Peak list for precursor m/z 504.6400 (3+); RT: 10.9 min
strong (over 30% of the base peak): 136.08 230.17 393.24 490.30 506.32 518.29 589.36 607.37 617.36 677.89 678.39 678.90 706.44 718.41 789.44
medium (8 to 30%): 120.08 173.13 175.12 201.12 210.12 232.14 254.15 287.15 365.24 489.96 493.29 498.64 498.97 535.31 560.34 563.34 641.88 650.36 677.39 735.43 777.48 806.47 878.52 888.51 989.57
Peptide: [TMT6plex]-YLTVATVFRGR
Probability correct: 0.99
Mods: a TMT 6/10/11-plex tag on the N-terminus | Theoretical neutral mass: 1510.8823 Da | Precursor mass error: +10.5 ppm | Bond coverage: 9 of 10 | Stretches of unproven order: F8-R9
Peak annotations:
- b3, 607.37
- b1, 393.24
- y4-NH3, 518.29
- b2, 506.32
- cleaved tag, 230.17
- b4, 706.44
- imm Y, 136.08
- y7-NH3, 789.44
- y6-NH3, 718.41
- b3-H2O, 589.36
- y5-NH3, 617.36
- int TV-CO, 173.13
- y1, 175.12
- b5, 777.48
- y2, 232.14
- precursor-H2O 3+ isotope, 498.97
- precursor-H2O 3+, 498.64
- y7, 806.47
- a1, 365.24
- y4, 535.31
- imm F, 120.08
- y10 2+, 560.34
- int TV, 201.12
- y6, 735.43
- y9-NH3, 989.57
- y8-NH3, 888.51
- b6, 878.52

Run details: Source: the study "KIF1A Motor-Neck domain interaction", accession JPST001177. Species of origin: Sus scrofa. Protease used: trypsin. MS instrument: LTQ Orbitrap Velos | fragmentation: HCD.